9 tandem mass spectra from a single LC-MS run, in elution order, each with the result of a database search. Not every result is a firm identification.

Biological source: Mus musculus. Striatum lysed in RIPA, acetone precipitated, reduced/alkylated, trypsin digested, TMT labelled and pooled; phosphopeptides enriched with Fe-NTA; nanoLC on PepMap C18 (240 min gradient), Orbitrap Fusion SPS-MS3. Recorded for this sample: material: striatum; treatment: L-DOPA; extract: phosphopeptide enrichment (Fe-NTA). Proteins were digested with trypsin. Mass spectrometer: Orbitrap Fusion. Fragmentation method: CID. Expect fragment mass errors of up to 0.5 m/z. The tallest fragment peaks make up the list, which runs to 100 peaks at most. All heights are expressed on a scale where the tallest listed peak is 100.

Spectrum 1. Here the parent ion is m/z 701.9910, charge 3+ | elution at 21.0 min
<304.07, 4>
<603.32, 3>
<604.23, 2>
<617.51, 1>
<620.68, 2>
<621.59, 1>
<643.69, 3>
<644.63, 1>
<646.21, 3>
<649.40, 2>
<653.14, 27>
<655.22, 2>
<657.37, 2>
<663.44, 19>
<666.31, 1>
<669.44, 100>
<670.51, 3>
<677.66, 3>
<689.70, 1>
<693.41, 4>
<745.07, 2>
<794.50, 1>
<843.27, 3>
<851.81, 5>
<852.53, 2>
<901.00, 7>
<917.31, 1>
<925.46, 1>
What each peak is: {"y2": 304.07, "b10++": 843.27, "y5-H2O": 603.32, "b8-H3PO4++": 693.41, "b11-H3PO4++": 851.81, "parent-H3PO4+++": 669.44}
Likeliest peptide: (tmt)-GET(ph)EERK(tmt)DSDDER
Confidence: medium, 75%
Other possibilities: (tmt)-GETEERK(tmt)DS(ph)DDER (very low, 15%)

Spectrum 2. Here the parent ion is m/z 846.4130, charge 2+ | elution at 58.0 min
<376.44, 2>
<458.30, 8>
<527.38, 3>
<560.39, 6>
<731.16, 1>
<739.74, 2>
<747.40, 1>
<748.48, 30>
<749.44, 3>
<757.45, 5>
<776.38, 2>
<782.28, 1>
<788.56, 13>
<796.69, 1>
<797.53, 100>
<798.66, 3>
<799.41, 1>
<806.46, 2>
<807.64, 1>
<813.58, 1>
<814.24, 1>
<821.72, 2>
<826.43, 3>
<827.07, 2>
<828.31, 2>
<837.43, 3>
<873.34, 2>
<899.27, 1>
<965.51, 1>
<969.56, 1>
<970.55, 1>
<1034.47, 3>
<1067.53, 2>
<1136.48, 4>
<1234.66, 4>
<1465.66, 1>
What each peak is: {"y3": 560.39, "y7": 1067.53, "y8": 1234.66, "b2": 458.30, "b6": 965.51, "y7-H3PO4": 969.56, "y8-H3PO4": 1136.48, "b3-H3PO4": 527.38, "b7-H3PO4": 1034.47, "parent-H3PO4++": 797.53, "parent-H2O++": 837.43}
Likeliest peptide: (tmt)-LDS(ph)PSRS(ph)PSK(tmt)
Confidence: fairly high, 95%
Bonds covered: 4 of 9 | Residues the ladder does not order: L1-D2, P4-R6, P8-K10

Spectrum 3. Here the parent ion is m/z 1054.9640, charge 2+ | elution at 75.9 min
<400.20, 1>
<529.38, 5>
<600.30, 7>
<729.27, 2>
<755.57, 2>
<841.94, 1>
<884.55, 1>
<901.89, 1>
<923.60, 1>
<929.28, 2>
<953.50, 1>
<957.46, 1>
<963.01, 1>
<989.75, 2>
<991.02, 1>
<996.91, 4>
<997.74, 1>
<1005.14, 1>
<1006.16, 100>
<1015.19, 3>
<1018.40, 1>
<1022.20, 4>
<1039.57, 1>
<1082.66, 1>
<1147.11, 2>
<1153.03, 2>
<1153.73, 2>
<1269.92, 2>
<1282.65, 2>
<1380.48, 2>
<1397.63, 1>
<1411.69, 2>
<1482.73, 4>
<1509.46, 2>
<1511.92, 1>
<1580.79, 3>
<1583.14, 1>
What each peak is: {"y6": 600.30, "y14": 1580.79, "b3": 529.38, "y14-H3PO4": 1482.73, "b7-H3PO4": 953.50, "b10-H3PO4": 1282.65, "b11-H3PO4": 1411.69, "parent-H3PO4++": 1006.16}
Likeliest peptide: (tmt)-VAEPEES(ph)EAEEPAAEGR
Confidence: high, 99%
Bonds covered: 2 of 16 | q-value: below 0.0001 | Residues the ladder does not order: V1-E3, P4-E11, P12-R17

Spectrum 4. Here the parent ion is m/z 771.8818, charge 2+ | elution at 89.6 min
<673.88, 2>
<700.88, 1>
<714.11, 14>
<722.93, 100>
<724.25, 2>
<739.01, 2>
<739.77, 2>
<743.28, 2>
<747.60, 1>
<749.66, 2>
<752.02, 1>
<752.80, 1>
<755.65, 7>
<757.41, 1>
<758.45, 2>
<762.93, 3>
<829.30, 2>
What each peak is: {"y6-H2O or b6": 714.11, "parent-H3PO4++": 722.93, "parent-H2O++": 762.93}
Likeliest peptide: (tmt)-LSGGAVPSAS(ph)MTR
Confidence: very low, 25%
Other possibilities: (tmt)-LSGGAVPS(ph)ASMTR (very low, 25%); (tmt)-LSGGAVPSASMT(ph)R (very low, 10%)

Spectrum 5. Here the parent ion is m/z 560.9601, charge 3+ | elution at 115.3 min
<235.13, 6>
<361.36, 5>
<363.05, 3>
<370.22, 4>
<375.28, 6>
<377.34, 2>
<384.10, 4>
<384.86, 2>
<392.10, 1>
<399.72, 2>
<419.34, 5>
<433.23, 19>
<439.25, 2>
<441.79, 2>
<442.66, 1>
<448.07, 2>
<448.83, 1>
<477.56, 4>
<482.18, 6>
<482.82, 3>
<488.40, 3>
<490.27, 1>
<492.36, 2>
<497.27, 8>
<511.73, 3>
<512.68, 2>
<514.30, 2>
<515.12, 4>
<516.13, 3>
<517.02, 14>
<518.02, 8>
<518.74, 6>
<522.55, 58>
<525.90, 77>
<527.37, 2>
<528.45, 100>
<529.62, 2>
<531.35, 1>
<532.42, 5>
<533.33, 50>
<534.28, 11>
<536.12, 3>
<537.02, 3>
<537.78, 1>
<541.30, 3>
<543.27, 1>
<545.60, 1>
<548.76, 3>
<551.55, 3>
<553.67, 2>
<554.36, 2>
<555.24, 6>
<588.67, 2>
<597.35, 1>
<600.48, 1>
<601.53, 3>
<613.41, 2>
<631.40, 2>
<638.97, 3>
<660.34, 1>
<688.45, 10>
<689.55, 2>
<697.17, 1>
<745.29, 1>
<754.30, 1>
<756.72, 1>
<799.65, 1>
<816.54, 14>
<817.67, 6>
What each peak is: {"y3": 375.28, "y5": 601.53, "y6": 688.45, "y7": 816.54, "y8++": 477.56, "y9++": 525.90, "b5++": 433.23, "b6++": 497.27, "y9-H2O++": 517.02, "b3-H3PO4": 533.33, "parent-H3PO4+++": 528.45, "b3-H3PO4 M+1": 534.28, "y6 M+1": 689.55, "y7 M+1": 817.67}
Likeliest peptide: (tmt)-FSS(ph)PHQSLLSIR
Confidence: medium, 70%
Other possibilities: (tmt)-FS(ph)SPHQSLLSIR (very low, 25%)

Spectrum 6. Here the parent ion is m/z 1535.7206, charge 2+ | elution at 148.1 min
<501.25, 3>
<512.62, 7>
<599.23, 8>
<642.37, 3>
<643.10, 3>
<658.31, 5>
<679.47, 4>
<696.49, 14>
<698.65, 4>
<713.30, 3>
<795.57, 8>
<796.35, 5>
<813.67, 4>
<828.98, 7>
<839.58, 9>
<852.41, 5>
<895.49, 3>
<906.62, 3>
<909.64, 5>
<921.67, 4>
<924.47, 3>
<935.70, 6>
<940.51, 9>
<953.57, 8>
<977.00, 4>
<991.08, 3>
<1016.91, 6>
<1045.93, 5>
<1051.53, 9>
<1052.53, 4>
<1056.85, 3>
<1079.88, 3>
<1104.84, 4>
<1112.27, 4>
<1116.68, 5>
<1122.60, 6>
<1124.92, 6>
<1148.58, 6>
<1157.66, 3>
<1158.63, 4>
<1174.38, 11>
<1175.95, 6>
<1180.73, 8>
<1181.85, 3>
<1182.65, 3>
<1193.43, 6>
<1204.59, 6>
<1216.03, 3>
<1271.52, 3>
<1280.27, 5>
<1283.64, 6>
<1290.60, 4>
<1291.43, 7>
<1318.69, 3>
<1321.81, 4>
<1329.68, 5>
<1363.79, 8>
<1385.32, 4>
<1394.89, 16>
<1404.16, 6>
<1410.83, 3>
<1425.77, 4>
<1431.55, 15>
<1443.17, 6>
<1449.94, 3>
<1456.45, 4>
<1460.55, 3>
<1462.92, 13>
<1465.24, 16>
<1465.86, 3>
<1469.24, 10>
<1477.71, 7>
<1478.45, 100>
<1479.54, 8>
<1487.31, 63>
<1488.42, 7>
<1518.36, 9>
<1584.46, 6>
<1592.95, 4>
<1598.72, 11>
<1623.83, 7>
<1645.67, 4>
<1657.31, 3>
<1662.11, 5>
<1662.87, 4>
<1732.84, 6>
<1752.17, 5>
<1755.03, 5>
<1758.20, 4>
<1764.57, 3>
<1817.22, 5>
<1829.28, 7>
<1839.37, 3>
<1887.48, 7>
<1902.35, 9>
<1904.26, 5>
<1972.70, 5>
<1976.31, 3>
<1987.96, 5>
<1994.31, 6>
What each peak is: {"y5": 599.23, "y6": 696.49, "y9": 1051.53, "y10": 1122.60, "y12": 1290.60, "b8": 813.67, "y6-NH3": 679.47, "y9-H3PO4": 953.57, "y14-H3PO4": 1363.79, "b8-H2O": 795.57, "b9-H2O": 924.47, "y9 M+1": 1052.53}
Likeliest peptide: (ac)-ATVVVEATEPEPSGSIGNPAASTS(ph)PSLSHR
Confidence: medium, 75%
Other possibilities: (ac)-ATVVVEATEPEPSGSIGNPAAS(ph)TSPSLSHR (very low, 15%); (ac)-ATVVVEATEPEPSGSIGNPAAST(ph)SPSLSHR (very low, 5%)

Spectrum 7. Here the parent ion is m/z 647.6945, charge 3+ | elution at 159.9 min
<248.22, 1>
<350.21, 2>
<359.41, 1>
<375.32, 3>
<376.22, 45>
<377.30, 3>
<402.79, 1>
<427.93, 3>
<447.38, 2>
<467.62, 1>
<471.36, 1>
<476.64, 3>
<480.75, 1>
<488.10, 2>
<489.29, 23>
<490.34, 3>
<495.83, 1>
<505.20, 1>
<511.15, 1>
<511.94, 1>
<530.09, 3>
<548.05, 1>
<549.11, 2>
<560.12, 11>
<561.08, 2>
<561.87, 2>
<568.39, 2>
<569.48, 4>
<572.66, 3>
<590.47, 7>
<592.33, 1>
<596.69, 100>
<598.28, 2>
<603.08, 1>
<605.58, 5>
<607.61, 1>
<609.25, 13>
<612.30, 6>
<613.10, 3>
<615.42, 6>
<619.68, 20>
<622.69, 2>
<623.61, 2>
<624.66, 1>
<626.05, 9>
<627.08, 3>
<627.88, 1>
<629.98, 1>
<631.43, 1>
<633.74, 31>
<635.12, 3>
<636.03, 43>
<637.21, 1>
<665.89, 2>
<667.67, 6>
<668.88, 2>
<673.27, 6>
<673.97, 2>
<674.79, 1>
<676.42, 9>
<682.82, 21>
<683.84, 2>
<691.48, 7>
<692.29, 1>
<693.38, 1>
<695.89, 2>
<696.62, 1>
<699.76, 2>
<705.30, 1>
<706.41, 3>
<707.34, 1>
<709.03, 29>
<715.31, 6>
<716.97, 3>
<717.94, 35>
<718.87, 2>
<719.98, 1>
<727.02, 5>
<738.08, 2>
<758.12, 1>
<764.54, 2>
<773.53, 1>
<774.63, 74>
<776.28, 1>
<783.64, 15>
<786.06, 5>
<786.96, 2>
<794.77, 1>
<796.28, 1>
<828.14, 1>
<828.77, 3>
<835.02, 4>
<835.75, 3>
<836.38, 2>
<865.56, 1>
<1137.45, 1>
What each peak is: {"y1": 376.22, "y2": 489.29, "y3": 590.47, "y4": 691.48, "y10++": 706.41, "b8++": 569.48, "b9++": 626.05, "b10++": 676.42, "b11++": 727.02, "b12++": 783.64, "b8-H2O++": 560.12, "b11-H2O++": 717.94, "b12-H2O++": 774.63, "b4-H2O or y9-H3PO4++": 609.25, "y1 M+1": 377.30, "y2 M+1": 490.34, "y4 M+1": 692.29}
Likeliest peptide: (tmt)-ATQPS(ph)LTELTTLK(tmt)
Confidence: low, 40%
Other possibilities: (tmt)-AT(ph)QPSLTELTTLK(tmt) (very low, 30%); (tmt)-ATQPSLT(ph)ELTTLK(tmt) (very low, 15%)

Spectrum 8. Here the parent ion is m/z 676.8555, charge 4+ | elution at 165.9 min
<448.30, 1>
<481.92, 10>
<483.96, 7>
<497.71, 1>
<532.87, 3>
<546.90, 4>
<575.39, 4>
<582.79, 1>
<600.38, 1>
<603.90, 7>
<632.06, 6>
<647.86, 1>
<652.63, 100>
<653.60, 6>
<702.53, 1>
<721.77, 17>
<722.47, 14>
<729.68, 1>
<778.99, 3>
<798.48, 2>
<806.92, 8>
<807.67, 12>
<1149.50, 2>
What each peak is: {"y10++": 721.77, "y10+++": 481.92, "y12++": 806.92, "y14+++": 603.90, "b3": 600.38, "b7++": 546.90, "b8": 1149.50, "b8++": 575.39, "b5-H3PO4": 798.48, "parent-H3PO4++++": 652.63}
Likeliest peptide: (tmt)-WLAES(ph)PVGLPPEEEDK(tmt)LTR
Confidence: fairly high, 90%
Bonds covered: 5 of 18 | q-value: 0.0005 | Residues the ladder does not order: W1-A3, E4-S5, P6-V7, P10-R19

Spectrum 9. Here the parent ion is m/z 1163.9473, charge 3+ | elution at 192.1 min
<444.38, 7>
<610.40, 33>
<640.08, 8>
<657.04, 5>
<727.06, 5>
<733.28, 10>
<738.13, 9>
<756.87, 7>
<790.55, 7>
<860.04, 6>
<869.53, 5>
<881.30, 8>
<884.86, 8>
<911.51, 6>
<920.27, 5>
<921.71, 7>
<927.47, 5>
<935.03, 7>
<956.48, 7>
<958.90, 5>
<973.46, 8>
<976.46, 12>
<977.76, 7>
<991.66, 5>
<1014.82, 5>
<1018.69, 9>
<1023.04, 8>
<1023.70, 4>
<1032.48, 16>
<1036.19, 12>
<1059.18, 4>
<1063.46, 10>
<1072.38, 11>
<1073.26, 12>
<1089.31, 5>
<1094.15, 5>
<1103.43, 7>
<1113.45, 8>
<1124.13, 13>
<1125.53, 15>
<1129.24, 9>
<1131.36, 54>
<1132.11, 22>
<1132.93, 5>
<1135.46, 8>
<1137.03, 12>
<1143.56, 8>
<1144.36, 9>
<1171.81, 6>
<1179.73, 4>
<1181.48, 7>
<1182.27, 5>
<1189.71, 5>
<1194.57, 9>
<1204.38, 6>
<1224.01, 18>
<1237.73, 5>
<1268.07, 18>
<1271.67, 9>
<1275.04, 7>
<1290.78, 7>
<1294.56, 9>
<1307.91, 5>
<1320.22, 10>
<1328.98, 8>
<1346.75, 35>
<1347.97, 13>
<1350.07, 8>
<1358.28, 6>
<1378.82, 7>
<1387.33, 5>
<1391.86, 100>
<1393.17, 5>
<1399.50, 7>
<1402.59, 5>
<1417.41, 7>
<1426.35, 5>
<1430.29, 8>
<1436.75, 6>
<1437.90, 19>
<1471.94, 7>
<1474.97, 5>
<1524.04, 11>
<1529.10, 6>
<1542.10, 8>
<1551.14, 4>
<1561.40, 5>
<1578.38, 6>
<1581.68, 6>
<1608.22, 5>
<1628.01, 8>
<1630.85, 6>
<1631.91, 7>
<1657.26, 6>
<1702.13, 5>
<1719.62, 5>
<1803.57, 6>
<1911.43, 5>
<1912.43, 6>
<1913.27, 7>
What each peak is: {"y12": 1346.75, "y15": 1630.85, "y18++": 956.48, "y24++": 1294.56, "y26++": 1391.86, "y28++": 1524.04, "b2": 444.38, "b11++": 733.28, "b17++": 1023.04, "b25++": 1437.90, "y27-H3PO4++": 1426.35, "b4-H3PO4": 610.40, "b15-H3PO4++": 881.30, "b18-H3PO4++": 1023.70, "b21-H3PO4++": 1179.73, "b19-H3PO4++ or b18++": 1072.38, "parent-H3PO4+++": 1131.36, "y15 M+1": 1631.91}
Likeliest peptide: (tmt)-TLPS(ph)PPPEEAHLPLAGQVPSQLYAASLLQR
Confidence: high, 98%
Bonds covered: 9 of 29 | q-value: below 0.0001 | Residues the ladder does not order: T1-L2, P3-S4, P7-H11, P13-A15, G16-Q17, P19-A25, S26-R30